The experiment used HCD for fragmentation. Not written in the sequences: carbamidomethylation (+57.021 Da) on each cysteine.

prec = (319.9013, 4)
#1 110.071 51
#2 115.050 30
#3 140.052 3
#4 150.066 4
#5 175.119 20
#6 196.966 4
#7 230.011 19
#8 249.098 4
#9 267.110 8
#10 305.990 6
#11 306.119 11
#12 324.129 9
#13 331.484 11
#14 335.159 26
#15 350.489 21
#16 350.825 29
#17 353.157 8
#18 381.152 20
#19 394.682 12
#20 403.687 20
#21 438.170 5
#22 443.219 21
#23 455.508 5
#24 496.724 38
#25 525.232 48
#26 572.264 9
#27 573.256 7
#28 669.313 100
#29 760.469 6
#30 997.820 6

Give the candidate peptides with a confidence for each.
LGGGGEHPEMHR
Reliability: very strong, 99%

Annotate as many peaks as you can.
110.071 [imm H], 115.050 [int GG], 175.119 [y1+], 249.098 [int EH-H2O], 267.110 [int EH], 306.119 [int GEH-H2O], 324.129 [int GEH], 331.484 [y8+++], 335.159 [y5++], 350.489 [y9+++], 381.152 [int GGEH], 394.682 [y6-H2O++], 403.687 [y6++], 443.219 [y3+], 496.724 [y8++], 525.232 [y9++], 572.264 [y4+], 573.256 [y11-H2O++], 669.313 [y5+]